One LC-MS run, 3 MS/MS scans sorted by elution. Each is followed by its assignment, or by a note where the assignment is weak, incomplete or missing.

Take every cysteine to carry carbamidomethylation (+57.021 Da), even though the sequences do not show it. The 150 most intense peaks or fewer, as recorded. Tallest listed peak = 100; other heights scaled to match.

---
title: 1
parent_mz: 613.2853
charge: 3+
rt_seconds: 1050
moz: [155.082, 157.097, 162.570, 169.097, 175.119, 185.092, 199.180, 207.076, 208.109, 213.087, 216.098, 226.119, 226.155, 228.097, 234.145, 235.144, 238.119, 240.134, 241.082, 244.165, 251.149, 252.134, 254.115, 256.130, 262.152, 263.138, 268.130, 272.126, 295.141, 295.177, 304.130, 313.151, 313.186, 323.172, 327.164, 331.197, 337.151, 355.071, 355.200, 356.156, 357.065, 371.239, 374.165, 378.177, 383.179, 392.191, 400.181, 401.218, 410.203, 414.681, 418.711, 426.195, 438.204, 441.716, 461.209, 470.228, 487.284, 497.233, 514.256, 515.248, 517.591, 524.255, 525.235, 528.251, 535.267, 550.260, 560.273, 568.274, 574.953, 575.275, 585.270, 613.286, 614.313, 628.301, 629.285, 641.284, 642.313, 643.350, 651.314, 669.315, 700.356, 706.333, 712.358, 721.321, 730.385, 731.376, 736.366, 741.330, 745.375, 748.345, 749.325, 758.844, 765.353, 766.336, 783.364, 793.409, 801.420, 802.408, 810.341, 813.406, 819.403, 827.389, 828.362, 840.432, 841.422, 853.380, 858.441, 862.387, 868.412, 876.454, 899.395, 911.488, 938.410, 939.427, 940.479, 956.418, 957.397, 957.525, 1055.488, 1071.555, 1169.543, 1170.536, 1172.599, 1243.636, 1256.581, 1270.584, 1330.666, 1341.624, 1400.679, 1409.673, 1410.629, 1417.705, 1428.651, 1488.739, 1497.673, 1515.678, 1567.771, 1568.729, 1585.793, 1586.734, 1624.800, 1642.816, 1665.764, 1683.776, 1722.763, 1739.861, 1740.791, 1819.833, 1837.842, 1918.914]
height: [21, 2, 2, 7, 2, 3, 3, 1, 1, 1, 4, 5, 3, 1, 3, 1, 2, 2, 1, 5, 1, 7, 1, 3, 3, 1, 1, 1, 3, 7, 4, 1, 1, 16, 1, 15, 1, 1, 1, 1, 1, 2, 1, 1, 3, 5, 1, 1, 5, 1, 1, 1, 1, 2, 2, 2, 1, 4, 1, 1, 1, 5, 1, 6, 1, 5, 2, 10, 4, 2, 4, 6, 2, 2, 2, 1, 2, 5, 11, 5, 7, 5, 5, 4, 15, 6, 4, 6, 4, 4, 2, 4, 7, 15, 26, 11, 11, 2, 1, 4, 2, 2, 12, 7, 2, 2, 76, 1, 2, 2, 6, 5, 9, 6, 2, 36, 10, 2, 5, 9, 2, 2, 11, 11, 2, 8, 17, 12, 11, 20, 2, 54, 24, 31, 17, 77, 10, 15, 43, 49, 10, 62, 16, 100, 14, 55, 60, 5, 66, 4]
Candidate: PGPASSATNVGASSRS[+79.9663]PSK, good; or PGPASSATNVGASS[+79.9663]RSPSK, speculative
Matched intensity: 79%
Source protein: Protein transport protein Sec61 subunit beta (LOC113116634, A0A6P6R4H3)
Stretches of unproven order: S14-S16, S18-K19
Annotation (best match): y2 at 234.15; y3 at 331.20; y6 at 741.33; y7 at 828.36; y7^2 at 414.68; y8 at 899.40; y9 at 956.42; y10 at 1055.49; y10^2 at 528.25; y11 at 1169.54; y11^2 at 585.27; y12 at 1270.58; y13 at 1341.62; y14 at 1428.65; y15 at 1515.68; y16 at 1586.73; y17 at 1683.78; y18 at 1740.79; b2 at 155.08; b3 at 252.13; b4 at 323.17; b5 at 410.20; b6 at 497.23; b7 at 568.27; b8 at 669.32; b9 at 783.36; y3-H2O at 313.19; y3-H2O^2 at 157.10; y6-H3PO4 at 643.35; y7-H3PO4 at 730.39; y7-H2O at 810.34; y8-H3PO4 at 801.42; y8-H3PO4^2 at 401.22; y9-H3PO4 at 858.44; y9-H2O at 938.41; y11-H3PO4 at 1071.56; y12-H3PO4 at 1172.60; y13-H3PO4 at 1243.64; y14-H3PO4 at 1330.67; y14-H2O at 1410.63; y15-H3PO4 at 1417.71; y15-H2O at 1497.67; y16-H3PO4 at 1488.74; y17-H3PO4 at 1585.79; y17-H2O at 1665.76; y17-H3PO4^2 at 793.41; y18-H3PO4 at 1642.82; y18-H2O at 1722.76; y18-NH3^2 at 862.39; b5-H2O at 392.19; b7-H2O at 550.26; b8-H2O at 651.31; b9-H2O at 765.35; b9-NH3 at 766.34; b16-H3PO4 at 1409.67; a4 at 295.18; precursor^3 at 613.29; precursor at 1837.84; internal-PA at 169.10; internal-PS at 185.09; internal-TN at 216.10; internal-GPA at 226.12; internal-PAS-H2O at 238.12; internal-PAS at 256.13; internal-GPAS at 313.15; internal-SATN at 374.17; internal-PASSAT at 515.25; y11 iso1 at 1170.54

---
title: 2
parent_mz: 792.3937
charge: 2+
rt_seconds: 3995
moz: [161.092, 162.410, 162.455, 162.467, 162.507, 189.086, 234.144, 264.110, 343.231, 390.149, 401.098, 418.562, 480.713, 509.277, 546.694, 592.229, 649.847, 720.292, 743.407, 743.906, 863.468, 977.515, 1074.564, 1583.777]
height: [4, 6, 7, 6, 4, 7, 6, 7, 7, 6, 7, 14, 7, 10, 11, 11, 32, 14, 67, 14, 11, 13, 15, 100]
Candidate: TKLS[+79.9663]PNPSAVFQSK, fair; or T[+79.9663]KLSPNPSAVFQSK, speculative
Annotation (best match): y2 at 234.14; y4 at 509.28; y8 at 863.47; y9 at 977.52; y10 at 1074.56; b3 at 343.23; precursor-H3PO4^2 at 743.41; precursor-H3PO4^2 iso1 at 743.91

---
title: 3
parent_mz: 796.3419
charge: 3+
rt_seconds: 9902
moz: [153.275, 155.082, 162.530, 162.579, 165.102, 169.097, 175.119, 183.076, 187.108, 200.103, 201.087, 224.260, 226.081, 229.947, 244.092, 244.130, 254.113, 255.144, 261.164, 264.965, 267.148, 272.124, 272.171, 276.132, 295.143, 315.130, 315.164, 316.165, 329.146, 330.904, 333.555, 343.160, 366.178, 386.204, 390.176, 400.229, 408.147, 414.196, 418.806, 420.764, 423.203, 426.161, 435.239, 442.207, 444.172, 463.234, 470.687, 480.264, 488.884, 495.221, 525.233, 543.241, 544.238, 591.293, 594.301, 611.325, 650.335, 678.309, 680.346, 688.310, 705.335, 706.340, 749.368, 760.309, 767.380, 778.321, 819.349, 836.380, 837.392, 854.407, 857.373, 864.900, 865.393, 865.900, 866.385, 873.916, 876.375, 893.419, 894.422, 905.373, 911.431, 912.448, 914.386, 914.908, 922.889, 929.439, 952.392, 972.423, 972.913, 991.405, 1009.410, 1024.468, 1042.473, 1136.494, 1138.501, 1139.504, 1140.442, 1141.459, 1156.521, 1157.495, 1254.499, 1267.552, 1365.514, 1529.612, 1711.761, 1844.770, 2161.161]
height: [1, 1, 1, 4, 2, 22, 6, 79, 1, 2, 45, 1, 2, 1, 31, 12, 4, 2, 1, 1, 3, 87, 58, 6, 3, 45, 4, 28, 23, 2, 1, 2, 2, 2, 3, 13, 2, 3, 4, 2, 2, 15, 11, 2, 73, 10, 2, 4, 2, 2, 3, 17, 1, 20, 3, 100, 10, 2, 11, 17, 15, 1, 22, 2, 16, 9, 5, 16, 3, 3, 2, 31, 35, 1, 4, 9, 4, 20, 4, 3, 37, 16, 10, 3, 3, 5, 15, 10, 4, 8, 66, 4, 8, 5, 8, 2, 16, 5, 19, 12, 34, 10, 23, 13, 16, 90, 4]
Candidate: [+42.0106]-SAAGDVPAFFQNMGSSS[+79.9663]PNQPR, firm
Matched intensity: 77%
Stretches of unproven order: S1-A2, P7-F9, F10-Q11, P18-N19
Annotation: y1 at 175.12; y2 at 272.17; y3 at 400.23; y5 at 611.33; y6 at 778.32; y8 at 952.39; y9 at 1009.41; y10 at 1140.44; y11 at 1254.50; y13 at 1529.61; y16 at 1844.77; y16^2 at 922.89; y17^2 at 972.42; b2 at 201.09; b3 at 272.12; b4 at 329.15; b5 at 444.17; b6 at 543.24; y2-NH3 at 255.14; y5-NH3 at 594.30; y6-H3PO4 at 680.35; y6-H2O at 760.31; y7-H3PO4 at 767.38; y8-H3PO4 at 854.41; y9-H3PO4 at 911.43; y9-H2O at 991.41; y10-H3PO4 at 1042.47; y11-H3PO4 at 1156.52; y12-NH3 at 1365.51; y16-H3PO4^2 at 873.92; y16-NH3^2 at 914.39; b2-H2O at 183.08; b3-H2O at 254.11; b5-H2O at 426.16; b6-H2O at 525.23; a3 at 244.13; internal-PA at 169.10; internal-AAG at 200.10; internal-AGD at 244.09; internal-FF-CO at 267.15; internal-FQ at 276.13; internal-FF at 295.14; internal-AAGD at 315.13; internal-PAF at 316.17; internal-AGDV at 343.16; internal-AFF at 366.18; internal-FQN at 390.18; internal-FFQ at 423.20; internal-PAFF at 463.23; internal-PAFFQ at 591.29; internal-PAFFQN at 705.34; internal-PAFFQN iso1 at 706.34

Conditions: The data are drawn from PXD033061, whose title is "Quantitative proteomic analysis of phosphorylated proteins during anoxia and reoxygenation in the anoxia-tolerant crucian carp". Derived from Carassius carassius. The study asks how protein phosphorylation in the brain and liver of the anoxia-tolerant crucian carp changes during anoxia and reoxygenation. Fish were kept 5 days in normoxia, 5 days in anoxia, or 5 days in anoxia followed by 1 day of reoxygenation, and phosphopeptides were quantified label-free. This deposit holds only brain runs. The sample: material: brain; extract: phosphopeptides (TiO2 enrichment). The enzyme used for digestion was trypsin. Instrument = Q Exactive.